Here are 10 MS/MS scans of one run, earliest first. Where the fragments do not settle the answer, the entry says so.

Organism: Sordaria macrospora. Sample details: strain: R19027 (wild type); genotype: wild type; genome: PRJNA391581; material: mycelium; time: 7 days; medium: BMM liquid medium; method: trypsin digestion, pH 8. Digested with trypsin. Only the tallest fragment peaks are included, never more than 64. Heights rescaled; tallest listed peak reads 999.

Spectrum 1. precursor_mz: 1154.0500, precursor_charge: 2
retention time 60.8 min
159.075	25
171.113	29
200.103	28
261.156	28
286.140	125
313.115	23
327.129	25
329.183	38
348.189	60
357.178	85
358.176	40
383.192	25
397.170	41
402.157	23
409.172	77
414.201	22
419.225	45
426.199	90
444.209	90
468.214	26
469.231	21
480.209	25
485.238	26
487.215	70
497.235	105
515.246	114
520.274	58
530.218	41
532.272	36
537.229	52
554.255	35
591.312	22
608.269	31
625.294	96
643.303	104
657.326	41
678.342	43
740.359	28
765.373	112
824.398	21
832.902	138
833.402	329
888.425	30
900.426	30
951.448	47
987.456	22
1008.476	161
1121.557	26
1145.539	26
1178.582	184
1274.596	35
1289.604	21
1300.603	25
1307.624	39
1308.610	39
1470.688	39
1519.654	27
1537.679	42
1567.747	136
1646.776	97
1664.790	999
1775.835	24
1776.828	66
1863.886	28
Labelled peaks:
  261.156 y2 +NK
  348.189 y3 +S
  419.225 y4 +A
  520.274 y5 +T
  591.312 y6 +A
  678.342 y7 +S
  765.373 y8 +S
  951.448 y9 +W
  1008.476 y10 +G
  1121.557 y11 +L
  1178.582 y12 +G
  1307.624 y13 +E
  1470.688 y14 +Y
  1567.747 y15 +P
  1664.790 y16 +P
  832.902 y16++
  1863.886 y18 +AQ
  171.113 b2 +GL
  286.140 b3 +D
  357.178 b4 +A
  444.209 b5 +S
  515.246 b6 +A
  643.303 b7 +Q
  740.359 b8 +P
  1289.604 y13-H2O
  1646.776 y16-H2O
  1775.835 y17-NH3
  888.425 y17-NH3++
  426.199 b5-H2O
  497.235 b6-H2O
  625.294 b7-H2O
  329.183 a4
  1145.539 parent-NH3++
  159.075 int AS
  200.103 int AQ
  358.176 int PPY
  487.215 int PPYE
  657.326 int PPYEGL
Proposed peptide: GLDASAQPPYEGLGWSSATASNK (confidence 99%)
Molecular formula: C100H151N27O36
Organism: Sordaria macrospora

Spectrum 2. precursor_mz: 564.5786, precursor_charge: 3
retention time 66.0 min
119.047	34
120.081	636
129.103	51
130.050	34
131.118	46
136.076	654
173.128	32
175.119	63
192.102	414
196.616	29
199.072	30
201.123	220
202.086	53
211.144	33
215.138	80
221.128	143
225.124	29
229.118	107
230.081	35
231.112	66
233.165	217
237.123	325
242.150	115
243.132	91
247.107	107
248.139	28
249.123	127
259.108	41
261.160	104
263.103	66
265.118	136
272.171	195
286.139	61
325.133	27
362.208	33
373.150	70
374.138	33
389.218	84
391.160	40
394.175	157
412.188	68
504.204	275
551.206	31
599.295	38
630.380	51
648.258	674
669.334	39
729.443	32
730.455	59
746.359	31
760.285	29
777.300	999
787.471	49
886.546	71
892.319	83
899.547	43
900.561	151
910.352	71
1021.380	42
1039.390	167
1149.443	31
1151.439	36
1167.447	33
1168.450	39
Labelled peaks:
  175.119 y1 +R
  272.171 y2 +P
  777.300 y4 +PC(+305.07)
  892.319 y5 +D
  1039.390 y6 +F
  1167.447 y7 +Q
  265.118 b2 +YT
  412.188 b3 +F
  760.285 y4-NH3
  1021.380 y6-H2O
  1149.443 y7-H2O
  247.107 b2-H2O
  394.175 b3-H2O
  237.123 a2
  221.128 int TF-CO
  231.112 int TF-H2O
  233.165 int FL-CO
  242.150 int LQ
  249.123 int TF
  261.160 int FL
  263.103 int FD
  362.208 int TFL
  389.218 int FLQ
  391.160 int QFD
  120.081 Imm-F
  136.076 Imm-Y
  1168.450 y7 isotope
Proposed peptide: YTFLQFDPC(+305.07)PR (confidence 90%)
Molecular formula: C75H106N18O23S2
Organism: Sordaria macrospora

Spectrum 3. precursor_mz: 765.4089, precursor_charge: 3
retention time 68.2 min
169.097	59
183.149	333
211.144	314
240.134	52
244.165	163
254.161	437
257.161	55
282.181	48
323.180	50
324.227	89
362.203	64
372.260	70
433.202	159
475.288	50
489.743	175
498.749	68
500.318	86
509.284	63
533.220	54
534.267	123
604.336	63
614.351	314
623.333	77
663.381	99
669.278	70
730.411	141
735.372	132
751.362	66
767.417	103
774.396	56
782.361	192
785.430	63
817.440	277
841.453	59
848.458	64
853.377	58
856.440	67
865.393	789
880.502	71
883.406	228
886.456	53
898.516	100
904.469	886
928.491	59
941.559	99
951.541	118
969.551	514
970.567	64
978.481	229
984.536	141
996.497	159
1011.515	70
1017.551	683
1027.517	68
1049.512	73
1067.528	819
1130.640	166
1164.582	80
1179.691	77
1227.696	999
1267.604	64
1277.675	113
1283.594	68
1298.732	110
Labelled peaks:
  244.165 y2 +PK
  372.260 y3 +K
  500.318 y4 +Q
  730.411 y6 +TE
  817.440 y7 +S
  904.469 y8 +S
  1017.551 y9 +I
  509.284 y9++
  1130.640 y10 +I
  1227.696 y11 +P
  614.351 y11++
  1298.732 y12 +A
  254.161 b2 +RP
  669.278 b5 +S(+79.97)TF
  782.361 b6 +L
  883.406 b7 +T
  996.497 b8 +L
  498.749 b8++
  1067.528 b9 +A
  534.267 b9++
  1164.582 b10 +P
  1277.675 b11 +I
  886.456 y8-H2O
  323.180 b3-H3PO4
  785.430 b7-H3PO4
  865.393 b7-H2O
  433.202 b7-H2O++
  898.516 b8-H3PO4
  978.481 b8-H2O
  489.743 b8-H2O++
  969.551 b9-H3PO4
  1049.512 b9-H2O
  1179.691 b11-H3PO4
  774.396 b14-NH3++
  169.097 int AP
  183.149 int PI-CO
  211.144 int PI
  257.161 int QK
  282.181 int LAP
  324.227 int PII
  475.288 int FLTL
Proposed peptide: RPS(+79.97)TFLTLAPIISSTEQKPK (confidence 85%) / RPST(+79.97)FLTLAPIISSTEQKPK (confidence 15%)
Positional isomers that this scan does not fully resolve.
Molecular formula: C100H169N26O33P
Organism: Sordaria macrospora

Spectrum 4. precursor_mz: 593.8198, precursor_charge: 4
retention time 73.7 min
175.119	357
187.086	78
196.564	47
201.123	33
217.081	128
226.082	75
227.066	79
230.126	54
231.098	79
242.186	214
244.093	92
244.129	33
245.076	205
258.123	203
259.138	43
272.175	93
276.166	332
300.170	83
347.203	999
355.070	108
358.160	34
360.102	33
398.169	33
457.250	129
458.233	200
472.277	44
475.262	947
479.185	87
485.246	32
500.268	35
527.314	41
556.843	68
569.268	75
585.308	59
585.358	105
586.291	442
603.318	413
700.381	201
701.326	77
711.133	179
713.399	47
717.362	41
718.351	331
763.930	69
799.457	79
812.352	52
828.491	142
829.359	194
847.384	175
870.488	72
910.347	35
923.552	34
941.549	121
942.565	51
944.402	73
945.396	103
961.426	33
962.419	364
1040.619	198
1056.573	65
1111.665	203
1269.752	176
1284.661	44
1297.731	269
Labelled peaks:
  175.119 y1 +R
  276.166 y2 +T
  347.203 y3 +A
  475.262 y4 +Q
  603.318 y5 +Q
  718.351 y6 +N(+0.98)
  847.384 y7 +E
  962.419 y8 +D
  242.186 b2 +LK
  472.277 b4 +TE
  585.358 b5 +I
  700.381 b6 +D
  828.491 b7 +K
  941.549 b8 +I
  1040.619 b9 +V
  1111.665 b10 +A
  1297.731 b11 +W
  259.138 y2-NH3
  457.250 y4-H2O
  458.233 y4-NH3
  585.308 y5-H2O
  586.291 y5-NH3
  701.326 y6-NH3
  944.402 y8-H2O
  945.396 y8-NH3
  923.552 b8-H2O
  1269.752 a11
  217.081 int DE-CO
  227.066 int DE-H2O
  230.126 int AW-CO
  231.098 int TE
  244.093 int N(+0.98)Q
  244.129 int DK
  245.076 int DE
  258.123 int AW
  272.175 int WL-CO
  300.170 int WL
  358.160 int EID
  360.102 int DEN(+0.98)
Proposed peptide: LKTEIDKIVAWLDEN(+0.98)QQATR (confidence 99%)
Molecular formula: C104H170N28O35
Organism: Sordaria macrospora

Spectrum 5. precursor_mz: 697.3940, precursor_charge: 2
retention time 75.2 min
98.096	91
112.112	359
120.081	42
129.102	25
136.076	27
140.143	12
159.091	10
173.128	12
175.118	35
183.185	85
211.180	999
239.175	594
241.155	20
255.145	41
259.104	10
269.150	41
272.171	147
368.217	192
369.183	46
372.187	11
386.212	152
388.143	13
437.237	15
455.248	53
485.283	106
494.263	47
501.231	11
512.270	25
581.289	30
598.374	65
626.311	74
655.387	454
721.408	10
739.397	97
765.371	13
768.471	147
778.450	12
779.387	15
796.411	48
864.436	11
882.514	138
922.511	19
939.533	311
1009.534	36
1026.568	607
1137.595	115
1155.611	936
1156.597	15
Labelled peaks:
  175.118 y1 +R
  272.171 y2 +P
  386.212 y3 +N
  485.283 y4 +V
  655.387 y6 +GL
  768.471 y7 +L
  882.514 y8 +N
  939.533 y9 +G
  1026.568 y10 +S
  1155.611 y11 +E
  239.175 b2 +(+26.02)-VL
  368.217 b3 +E
  455.248 b4 +S
  512.270 b5 +G
  626.311 b6 +N
  739.397 b7 +L
  796.411 b8 +G
  255.145 y2-NH3
  922.511 y9-NH3
  1009.534 y10-NH3
  1137.595 y11-H2O
  437.237 b4-H2O
  494.263 b5-H2O
  779.387 b8-NH3
  98.096 a1
  211.180 a2
  259.104 int SGN
  372.187 int SGNL
  388.143 int ESGN
Proposed peptide: (+26.02)-VLESGNLGLVNPR (confidence 85%)
Organism: Sordaria macrospora

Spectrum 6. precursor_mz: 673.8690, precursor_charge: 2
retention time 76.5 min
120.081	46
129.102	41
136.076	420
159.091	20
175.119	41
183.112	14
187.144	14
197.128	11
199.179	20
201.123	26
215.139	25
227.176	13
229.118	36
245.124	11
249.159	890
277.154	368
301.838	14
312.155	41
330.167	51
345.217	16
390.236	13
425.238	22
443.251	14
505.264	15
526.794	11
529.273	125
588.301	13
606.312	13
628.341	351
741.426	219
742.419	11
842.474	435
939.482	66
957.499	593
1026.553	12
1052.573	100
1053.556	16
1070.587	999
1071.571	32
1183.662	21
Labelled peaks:
  175.119 y1 +R
  529.273 y5
  628.341 y6 +V
  741.426 y7 +L
  842.474 y8 +T
  957.499 y9 +D
  1070.587 y10 +L
  1183.662 y11 +I
  277.154 b2 +YI
  390.236 b3 +L
  505.264 b4 +D
  606.312 b5 +T
  245.124 y2-NH3
  939.482 y9-H2O
  1052.573 y10-H2O
  1053.556 y10-NH3
  526.794 y10-H2O++
  588.301 b5-H2O
  249.159 a2
  183.112 int LS-H2O
  187.144 int TL-CO
  197.128 int TL-H2O
  199.179 int IL-CO
  201.123 int LS
  215.139 int TL
  227.176 int IL
  229.118 int LD
  312.155 int LDT-H2O
  330.167 int LDT
  443.251 int ILDT
  136.076 Imm-Y
Proposed peptide: YILDTLVN(-17.03)GLSR (confidence 70%)

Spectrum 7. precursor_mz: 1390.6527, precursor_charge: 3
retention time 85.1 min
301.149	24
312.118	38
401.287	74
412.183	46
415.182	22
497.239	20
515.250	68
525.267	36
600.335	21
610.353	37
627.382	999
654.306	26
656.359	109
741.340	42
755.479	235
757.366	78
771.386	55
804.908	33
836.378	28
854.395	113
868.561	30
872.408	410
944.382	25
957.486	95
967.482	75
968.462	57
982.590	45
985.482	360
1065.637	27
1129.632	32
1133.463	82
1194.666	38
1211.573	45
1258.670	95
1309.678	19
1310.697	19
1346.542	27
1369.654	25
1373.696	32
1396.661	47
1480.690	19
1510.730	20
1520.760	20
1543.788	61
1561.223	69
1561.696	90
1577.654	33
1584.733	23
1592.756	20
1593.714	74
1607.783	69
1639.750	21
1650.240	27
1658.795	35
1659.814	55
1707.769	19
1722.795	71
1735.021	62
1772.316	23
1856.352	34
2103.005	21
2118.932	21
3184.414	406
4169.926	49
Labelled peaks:
  401.287 y3 +LLR
  627.382 y5 +PE
  755.479 y6 +K
  868.561 y7 +L
  982.590 y8 +N
  1129.632 y9 +M(+15.99)
  1258.670 y10 +E
  1373.696 y11 +D
  1520.760 y12 +F
  1607.783 y13 +S
  1722.795 y14 +D
  3184.414 y27
  1592.756 y27++
  1856.352 y32++
  1510.730 b14
  1639.750 b15 +E
  2118.932 b19
  1772.316 b31++
  610.353 y5-NH3
  1065.637 y9-CH4SO
  2103.005 y18-CH4SO
  741.340 b7-NH3
  968.462 b9-H2O
  4169.926 parent
  301.149 int DKG
  412.183 int PEGQ
  415.182 int GLED
  654.306 int PEGQIE
Proposed peptide: (+43.01)-ATDKGLEDIPEGQIESNYDETVDSFDEM(+15.99)NLKPELLR (confidence 35%)

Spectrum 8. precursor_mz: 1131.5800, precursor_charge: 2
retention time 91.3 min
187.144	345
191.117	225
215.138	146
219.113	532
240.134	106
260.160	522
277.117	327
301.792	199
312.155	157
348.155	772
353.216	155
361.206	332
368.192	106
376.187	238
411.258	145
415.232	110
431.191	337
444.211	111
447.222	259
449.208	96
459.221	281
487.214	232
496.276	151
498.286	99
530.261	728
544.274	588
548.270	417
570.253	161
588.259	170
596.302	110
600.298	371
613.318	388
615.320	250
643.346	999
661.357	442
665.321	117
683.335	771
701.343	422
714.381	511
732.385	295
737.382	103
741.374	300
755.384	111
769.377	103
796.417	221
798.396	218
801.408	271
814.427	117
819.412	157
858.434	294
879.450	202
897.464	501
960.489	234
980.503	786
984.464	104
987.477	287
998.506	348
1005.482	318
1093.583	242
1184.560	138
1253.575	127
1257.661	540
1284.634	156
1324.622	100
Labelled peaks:
  260.160 y2 +IQ
  361.206 y3 +T
  960.489 y9
  1257.661 y12 +PTV
  219.113 b2 +AF
  348.155 b3 +E
  447.222 b4 +V
  548.270 b5 +T
  661.357 b6 +I
  732.385 b7 +A
  819.412 b8 +S
  1005.482 b10 +GE
  530.261 b5-H2O
  643.346 b6-H2O
  714.381 b7-H2O
  801.408 b8-H2O
  858.434 b9-H2O
  987.477 b10-H2O
  1284.634 b13-H2O
  191.117 a2
  187.144 int TI-CO
  215.138 int TI
  277.117 int FE
  376.187 int FEV
  411.258 int PTVL
  613.318 int PTVLSD
Proposed peptide: AFEVTIASGEPTVLSDQGVTIQ (confidence 99%)
Molecular formula: C99H160N24O36
Organism: Sordaria macrospora

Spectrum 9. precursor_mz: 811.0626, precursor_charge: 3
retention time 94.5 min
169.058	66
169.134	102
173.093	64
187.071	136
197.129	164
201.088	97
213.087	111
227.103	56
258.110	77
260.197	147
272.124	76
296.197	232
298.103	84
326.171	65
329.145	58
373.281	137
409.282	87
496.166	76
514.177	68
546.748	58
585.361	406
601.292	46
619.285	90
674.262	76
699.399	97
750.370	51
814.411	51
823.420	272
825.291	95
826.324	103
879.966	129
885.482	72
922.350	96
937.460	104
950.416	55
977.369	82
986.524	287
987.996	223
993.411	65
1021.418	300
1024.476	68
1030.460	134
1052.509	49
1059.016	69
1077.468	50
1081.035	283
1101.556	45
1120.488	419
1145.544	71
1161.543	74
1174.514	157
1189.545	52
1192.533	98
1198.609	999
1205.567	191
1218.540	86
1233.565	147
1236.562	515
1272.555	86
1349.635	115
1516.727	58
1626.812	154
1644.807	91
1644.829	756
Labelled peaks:
  260.197 y2 +LK
  373.281 y3 +I
  585.361 y5 +PD
  699.399 y6 +N
  885.482 y7 +W
  986.524 y8 +T
  1101.556 y9 +D
  1198.609 y10 +P
  272.124 b3 +AAE
  329.145 b4 +G
  825.291 b8
  922.350 b9 +P
  1021.418 b10 +V
  1120.488 b11 +V
  1233.565 b12 +I
  1205.567 a12
  258.110 int AEG
  296.197 int PVV
  326.171 int IPD
  409.282 int IPVV
Proposed peptide: AAEGETDIPVVIPDTWNPDILK and a calcium ion in place of two protons (+37.947 Da), position not fixed by the fragments (confidence 90%)
Organism: Sordaria macrospora

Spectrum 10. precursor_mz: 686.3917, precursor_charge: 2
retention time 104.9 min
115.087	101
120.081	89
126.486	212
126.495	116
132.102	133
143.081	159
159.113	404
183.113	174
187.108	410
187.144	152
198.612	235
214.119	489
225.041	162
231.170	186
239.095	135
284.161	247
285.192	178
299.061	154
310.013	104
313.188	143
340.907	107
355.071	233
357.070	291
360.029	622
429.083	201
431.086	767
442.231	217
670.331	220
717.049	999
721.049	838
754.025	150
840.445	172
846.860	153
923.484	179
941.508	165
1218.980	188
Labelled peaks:
  132.102 y1 +L
  231.170 y2 +V
  143.081 b2 +AA
  214.119 b3 +A
  313.188 b4 +V
  442.231 b5 +E
  670.331 b7 +LD
  840.445 b9 +GL
  941.508 b10 +T
  923.484 b10-H2O
  115.087 a2
  285.192 a4
Proposed peptide: AAAVELDGLTISVL (confidence 99%)
Molecular formula: C61H106N14O21
Organism: Sordaria macrospora